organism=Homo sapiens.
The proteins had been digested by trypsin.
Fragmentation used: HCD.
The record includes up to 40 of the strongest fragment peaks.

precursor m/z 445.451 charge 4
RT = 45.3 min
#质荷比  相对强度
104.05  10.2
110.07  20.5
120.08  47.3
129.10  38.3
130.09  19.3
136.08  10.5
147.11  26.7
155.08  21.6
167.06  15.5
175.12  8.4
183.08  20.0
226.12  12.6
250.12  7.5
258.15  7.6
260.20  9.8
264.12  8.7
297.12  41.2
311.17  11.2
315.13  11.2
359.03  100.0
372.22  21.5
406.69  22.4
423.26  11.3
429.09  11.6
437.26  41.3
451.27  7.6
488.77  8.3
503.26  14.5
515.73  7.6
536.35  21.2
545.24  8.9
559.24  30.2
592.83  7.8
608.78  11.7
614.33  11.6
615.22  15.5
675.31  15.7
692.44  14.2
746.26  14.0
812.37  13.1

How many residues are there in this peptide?
Its length is 16 residues.

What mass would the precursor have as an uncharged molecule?
1777.775 Da, found by subtracting 1.00728 from the m/z and multiplying the difference by 4.

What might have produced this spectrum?
  EANFTVSSMHGDMPQK (confidence 0.99)

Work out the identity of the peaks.
147.11 y1+, 372.22 y3+, 503.26 y4+, 675.31 y6+, 812.37 y7+, 406.69 y7++, 515.73 y9++, 559.24 y10++, 608.78 y11++, 315.13 b3+, 129.10 y1-H2O+, 130.09 y1-NH3+, 258.15 y2-NH3+, 183.08 b2-H2O+, 297.12 b3-H2O+, 545.24 b5-H2O+, 226.12 internal PQ, 104.05 immonium M, 110.07 immonium H, 120.08 immonium F

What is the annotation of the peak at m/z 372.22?
m/z 372.22 is identified as y3+, representing the last 3 residues (PQK), charge 1+.